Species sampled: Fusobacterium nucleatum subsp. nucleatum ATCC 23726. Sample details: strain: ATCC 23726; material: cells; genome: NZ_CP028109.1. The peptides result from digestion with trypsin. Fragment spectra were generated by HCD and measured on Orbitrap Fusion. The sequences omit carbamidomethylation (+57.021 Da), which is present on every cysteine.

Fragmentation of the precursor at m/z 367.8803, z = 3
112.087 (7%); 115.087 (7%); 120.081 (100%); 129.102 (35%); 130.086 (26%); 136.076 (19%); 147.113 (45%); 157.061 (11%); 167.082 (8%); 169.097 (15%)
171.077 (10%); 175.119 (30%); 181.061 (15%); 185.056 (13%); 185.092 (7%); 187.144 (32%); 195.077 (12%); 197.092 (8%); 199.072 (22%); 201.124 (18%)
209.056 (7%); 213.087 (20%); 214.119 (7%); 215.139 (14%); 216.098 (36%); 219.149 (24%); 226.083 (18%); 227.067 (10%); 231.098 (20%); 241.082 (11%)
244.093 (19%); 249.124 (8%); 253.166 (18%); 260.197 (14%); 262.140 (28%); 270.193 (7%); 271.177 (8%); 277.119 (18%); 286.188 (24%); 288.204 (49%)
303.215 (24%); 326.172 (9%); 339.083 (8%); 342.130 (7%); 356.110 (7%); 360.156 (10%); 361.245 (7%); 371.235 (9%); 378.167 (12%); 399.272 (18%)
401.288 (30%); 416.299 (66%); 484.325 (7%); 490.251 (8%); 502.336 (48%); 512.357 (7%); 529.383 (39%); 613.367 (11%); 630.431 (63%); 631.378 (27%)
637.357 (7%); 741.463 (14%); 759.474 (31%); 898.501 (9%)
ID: VNEETLLRK, 99%
PTMs: none
Chemical formula: C47H84N14O16
Intensity explained: 34%
Backbone bonds with an ion: 7 of 8
Source protein: Large ribosomal subunit protein uL10 (rplJ, Q8RHI4)
Precursor neutral mass: 1100.619 Da
Ion assignments: 112.087 imm(R-NH3), 129.102 y1-H2O, 130.086 y1-NH3, 147.113 y1, 197.092 b2-NH3, 214.119 b2, 286.188 y2-NH3, 303.215 y2, 371.235 y6-H2O 2+, 399.272 y3-NH3, 416.299 y3, 484.325 internal-TLLR, 512.357 y4-NH3, 529.383 y4, 630.431 y5, 741.463 y6-H2O, 759.474 y6